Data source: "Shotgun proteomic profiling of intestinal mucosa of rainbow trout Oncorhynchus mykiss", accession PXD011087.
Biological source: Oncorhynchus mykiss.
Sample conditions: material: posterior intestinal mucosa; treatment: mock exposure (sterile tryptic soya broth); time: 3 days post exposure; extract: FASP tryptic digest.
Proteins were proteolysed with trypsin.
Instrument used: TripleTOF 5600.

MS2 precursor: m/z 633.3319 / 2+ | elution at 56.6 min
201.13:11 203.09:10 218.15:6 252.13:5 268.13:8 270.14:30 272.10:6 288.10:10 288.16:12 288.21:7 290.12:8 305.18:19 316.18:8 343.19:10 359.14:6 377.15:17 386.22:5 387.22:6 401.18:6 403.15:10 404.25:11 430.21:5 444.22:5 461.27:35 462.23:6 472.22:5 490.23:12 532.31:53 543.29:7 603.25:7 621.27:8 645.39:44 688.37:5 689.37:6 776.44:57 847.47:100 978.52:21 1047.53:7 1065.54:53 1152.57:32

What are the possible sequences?
1. LSSMAMLAGVSAK	0.99

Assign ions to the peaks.
218.15 -> y2 | 305.18 -> y3 | 404.25 -> y4 | 461.27 -> y5 | 532.31 -> y6 | 645.39 -> y7 | 776.44 -> y8 | 847.47 -> y9 | 978.52 -> y10 | 1065.54 -> y11 | 1152.57 -> y12 | 201.13 -> b2 | 288.16 -> b3 | 490.23 -> b5 | 621.27 -> b6 | 1047.53 -> y11-H2O | 270.14 -> b3-H2O | 401.18 -> b4-H2O | 472.22 -> b5-H2O | 203.09 -> internal MA | 290.12 -> internal SMA | 377.15 -> internal SSMA